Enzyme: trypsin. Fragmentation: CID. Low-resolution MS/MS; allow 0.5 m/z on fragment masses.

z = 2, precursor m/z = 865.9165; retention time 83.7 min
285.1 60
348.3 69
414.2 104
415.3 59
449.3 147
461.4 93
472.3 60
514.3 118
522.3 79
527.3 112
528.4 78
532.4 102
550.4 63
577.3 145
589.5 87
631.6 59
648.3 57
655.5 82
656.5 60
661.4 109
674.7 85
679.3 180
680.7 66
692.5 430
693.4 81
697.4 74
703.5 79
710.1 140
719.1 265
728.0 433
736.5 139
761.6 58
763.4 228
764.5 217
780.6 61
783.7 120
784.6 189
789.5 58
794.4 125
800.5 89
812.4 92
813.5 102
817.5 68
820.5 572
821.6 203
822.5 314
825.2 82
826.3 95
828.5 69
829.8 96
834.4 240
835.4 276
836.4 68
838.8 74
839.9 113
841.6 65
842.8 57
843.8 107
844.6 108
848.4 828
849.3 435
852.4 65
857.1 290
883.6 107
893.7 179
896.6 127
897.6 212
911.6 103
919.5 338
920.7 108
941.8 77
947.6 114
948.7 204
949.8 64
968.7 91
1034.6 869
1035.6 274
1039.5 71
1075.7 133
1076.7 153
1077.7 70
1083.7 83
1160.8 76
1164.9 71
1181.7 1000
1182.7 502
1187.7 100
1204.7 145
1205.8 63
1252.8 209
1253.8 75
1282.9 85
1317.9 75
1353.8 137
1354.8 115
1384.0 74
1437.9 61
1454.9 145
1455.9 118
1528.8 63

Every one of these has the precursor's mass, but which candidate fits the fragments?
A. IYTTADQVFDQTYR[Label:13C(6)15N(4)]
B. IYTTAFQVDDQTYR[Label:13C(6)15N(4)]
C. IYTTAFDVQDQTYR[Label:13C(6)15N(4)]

C; IYTTAFDVQDQTYR[Label:13C(6)15N(4)]. b and y ions with a match: 14 for A, 16 for B and 19 for C.

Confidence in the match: confident
Fragment assignments: y2 (348.3), y3 (449.3), b4-H2O (461.4), a5 (522.3), b5-H2O (532.4), b5 (550.4), y4 (577.3), y5 (692.5), y5 13C (693.4), b6 (697.4), y12^2+ (728.0), b7 (812.4), y6 (820.5), y6 13C (821.6), parent-H2O^2+ (857.1), a8 (883.6), b8 (911.6), y7 (919.5), y7 13C (920.7), y8 (1034.6), y8 13C (1035.6), b9 (1039.5), y9 (1181.7), y9 13C (1182.7), y10 (1252.8), y10 13C (1253.8), y11 (1353.8), y11 13C (1354.8), y12 (1454.9), y12 13C (1455.9), b13-H2O (1528.8)